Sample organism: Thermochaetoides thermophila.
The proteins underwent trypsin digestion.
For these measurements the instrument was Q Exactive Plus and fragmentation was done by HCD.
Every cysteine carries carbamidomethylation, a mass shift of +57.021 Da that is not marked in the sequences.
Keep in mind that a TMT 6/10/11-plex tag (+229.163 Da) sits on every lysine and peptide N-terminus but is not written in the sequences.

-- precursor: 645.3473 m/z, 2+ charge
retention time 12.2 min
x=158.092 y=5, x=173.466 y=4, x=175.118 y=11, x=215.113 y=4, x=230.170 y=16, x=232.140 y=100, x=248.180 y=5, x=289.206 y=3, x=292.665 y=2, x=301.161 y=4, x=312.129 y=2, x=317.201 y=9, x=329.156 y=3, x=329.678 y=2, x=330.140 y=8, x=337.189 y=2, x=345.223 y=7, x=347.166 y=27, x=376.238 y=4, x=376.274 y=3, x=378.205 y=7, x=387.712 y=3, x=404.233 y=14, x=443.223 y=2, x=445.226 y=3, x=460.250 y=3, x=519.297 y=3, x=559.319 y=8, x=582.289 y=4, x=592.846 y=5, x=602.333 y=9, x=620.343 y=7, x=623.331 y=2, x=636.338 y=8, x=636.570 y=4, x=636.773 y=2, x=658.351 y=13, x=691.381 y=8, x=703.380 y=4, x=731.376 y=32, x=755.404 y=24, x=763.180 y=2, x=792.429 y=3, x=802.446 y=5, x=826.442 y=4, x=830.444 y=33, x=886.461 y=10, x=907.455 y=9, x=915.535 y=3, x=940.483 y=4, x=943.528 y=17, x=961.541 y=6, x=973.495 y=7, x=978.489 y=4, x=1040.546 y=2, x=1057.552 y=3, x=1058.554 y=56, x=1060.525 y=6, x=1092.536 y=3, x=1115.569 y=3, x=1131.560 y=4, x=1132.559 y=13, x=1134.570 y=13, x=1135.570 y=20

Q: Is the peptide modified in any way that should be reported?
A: Yes, this peptide carries deamidation on N8.

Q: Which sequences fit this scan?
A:
1. SSPTEVIN[Deamidated]GR - 99%

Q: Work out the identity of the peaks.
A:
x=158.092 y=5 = y(1)-NH3, x=173.466 y=4 = unassigned, x=175.118 y=11 = y(1), x=215.113 y=4 = y(2)-NH3, x=230.170 y=16 = cleaved tag, x=232.140 y=100 = y(2), x=248.180 y=5 = unassigned, x=289.206 y=3 = a(1), x=292.665 y=2 = unassigned, x=301.161 y=4 = unassigned, x=312.129 y=2 = unassigned, x=317.201 y=9 = b(1), x=329.156 y=3 = y(3)-H2O, x=329.678 y=2 = unassigned, x=330.140 y=8 = y(3)-NH3, x=337.189 y=2 = unassigned, x=345.223 y=7 = unassigned, x=347.166 y=27 = y(3), x=376.238 y=4 = a(2), x=376.274 y=3 = unassigned, x=378.205 y=7 = unassigned, x=387.712 y=3 = unassigned, x=404.233 y=14 = b(2), x=443.223 y=2 = y(4)-NH3, x=445.226 y=3 = unassigned, x=460.250 y=3 = y(4), x=519.297 y=3 = unassigned, x=559.319 y=8 = y(5), x=582.289 y=4 = unassigned, x=592.846 y=5 = unassigned, x=602.333 y=9 = b(4), x=620.343 y=7 = unassigned, x=623.331 y=2 = unassigned, x=636.338 y=8 = precursor-H2O++, x=636.570 y=4 = unassigned, x=636.773 y=2 = unassigned, x=658.351 y=13 = unassigned, x=691.381 y=8 = unassigned, x=703.380 y=4 = a(5), x=731.376 y=32 = b(5), x=755.404 y=24 = unassigned, x=763.180 y=2 = unassigned, x=792.429 y=3 = unassigned, x=802.446 y=5 = a(6), x=826.442 y=4 = unassigned, x=830.444 y=33 = b(6), x=886.461 y=10 = y(8), x=907.455 y=9 = unassigned, x=915.535 y=3 = a(7), x=940.483 y=4 = unassigned, x=943.528 y=17 = b(7), x=961.541 y=6 = unassigned, x=973.495 y=7 = y(9), x=978.489 y=4 = unassigned, x=1040.546 y=2 = b(8)-H2O, x=1057.552 y=3 = unassigned, x=1058.554 y=56 = b(8), x=1060.525 y=6 = unassigned, x=1092.536 y=3 = unassigned, x=1115.569 y=3 = b(9), x=1131.560 y=4 = unassigned, x=1132.559 y=13 = unassigned, x=1134.570 y=13 = unassigned, x=1135.570 y=20 = unassigned

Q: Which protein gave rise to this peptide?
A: Phospho-2-dehydro-3-deoxyheptonate aldolase (CTHT_0058840, G0SCY7, Chaetomium thermophilum), residues 130 to 139.